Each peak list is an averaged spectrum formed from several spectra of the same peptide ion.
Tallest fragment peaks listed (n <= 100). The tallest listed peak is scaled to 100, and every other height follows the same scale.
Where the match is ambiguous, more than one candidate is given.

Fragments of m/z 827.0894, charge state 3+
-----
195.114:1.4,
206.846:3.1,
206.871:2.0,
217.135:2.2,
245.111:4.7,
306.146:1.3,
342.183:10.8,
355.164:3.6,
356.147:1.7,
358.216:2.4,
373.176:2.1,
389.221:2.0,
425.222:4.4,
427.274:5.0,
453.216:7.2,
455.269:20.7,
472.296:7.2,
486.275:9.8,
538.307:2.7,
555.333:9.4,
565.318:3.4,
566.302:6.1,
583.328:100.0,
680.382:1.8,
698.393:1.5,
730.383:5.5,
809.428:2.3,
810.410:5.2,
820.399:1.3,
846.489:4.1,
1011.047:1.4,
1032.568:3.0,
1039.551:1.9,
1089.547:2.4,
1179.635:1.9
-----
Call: LIDLQFFPDLQSELMQGITDR (60%)
Matched peaks:
| m/z | ion |
|---|---|
| 583.328 | b5 |
| 455.269 | b4 |
| 486.275 | y4-H2O |
| 566.302 | b5-NH3 |
| 565.318 | b5-H2O |
| 1089.547 | b9 |
| 373.176 | y3-H2O |
| 389.221 | internal LQF |
| 820.399 | y7 |

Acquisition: Sampled organism(s): Escherichia coli. Ions fragmented via HCD.